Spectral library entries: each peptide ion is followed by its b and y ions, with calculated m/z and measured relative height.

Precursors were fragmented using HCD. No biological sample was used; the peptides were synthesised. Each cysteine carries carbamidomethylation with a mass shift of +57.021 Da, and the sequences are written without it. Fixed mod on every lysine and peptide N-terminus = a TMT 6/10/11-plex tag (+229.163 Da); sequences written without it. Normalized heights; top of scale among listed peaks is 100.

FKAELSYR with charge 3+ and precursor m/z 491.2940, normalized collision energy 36
175.119[86][y(1)] 338.182[4][y(2)]
367.752[11][b(2)²⁺] 377.239[11][b(1)]
403.270[15][b(3)²⁺] 425.214[6][y(3)]
467.792[100][b(4)²⁺] 524.334[48][b(5)²⁺]
538.298[34][y(4)] 548.322[17][y(7)²⁺]
567.850[65][b(6)²⁺] 649.381[28][b(7)²⁺]
667.341[11][y(5)] 738.378[18][y(6)]
934.576[5][b(4)] 1134.692[4][b(6)]

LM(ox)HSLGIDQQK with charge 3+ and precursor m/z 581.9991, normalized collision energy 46
314.178[62][b(3)²⁺] 343.254[79][b(1)]
357.694[48][b(4)²⁺] 376.276[100][y(1)]
414.236[2][b(5)²⁺] 442.747[9][b(6)²⁺]
490.290[79][b(2)] 504.334[47][y(2)]
627.349[21][b(3)] 632.393[36][y(3)]
714.381[11][b(4)] 747.420[27][y(4)]
827.465[1][b(5)] 860.504[3][y(5)]
884.486[4][b(6)] 917.525[9][y(6)]
1030.609[2][y(7)]

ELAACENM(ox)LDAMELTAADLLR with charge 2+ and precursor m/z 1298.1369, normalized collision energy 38
175.119[51][y(1)] 288.203[8][y(2)]
359.213[100][b(1)] 401.287[71][y(3)]
472.297[73][b(2)] 516.314[10][y(4)]
543.334[80][b(3)] 587.351[10][y(5)]
614.371[55][b(4)] 658.388[15][y(6)]
759.436[12][y(7)] 774.402[22][b(5)]
872.520[17][y(8)] 903.444[20][b(6)]
1001.563[5][y(9)] 1017.487[16][b(7)]
1132.603[6][y(10)] 1203.640[34][y(11)]

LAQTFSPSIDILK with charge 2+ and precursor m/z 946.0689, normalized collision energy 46
343.254[100][b(1)] 376.276[51][y(1)]
414.291[69][b(2)] 489.360[25][y(2)]
542.350[58][b(3)] 602.444[15][y(3)]
643.398[29][b(4)] 717.471[6][y(4)]
790.466[11][b(5)] 830.555[1][y(5)]
877.498[8][b(6)] 917.587[1][y(6)]
1014.640[3][y(7)] 1061.583[1][b(8)]
1289.694[2][b(10)]

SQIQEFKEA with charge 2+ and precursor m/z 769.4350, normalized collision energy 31
317.202[50][b(1)] 445.261[67][b(2)]
558.345[50][b(3)] 576.355[33][y(3)]
660.390[50][b(7)²⁺] 686.403[33][b(4)]
723.424[50][y(4)] 724.911[100][b(8)²⁺]
815.446[67][b(5)] 852.466[33][y(5)]
962.514[17][b(6)] 980.525[50][y(6)]
1093.609[33][y(7)]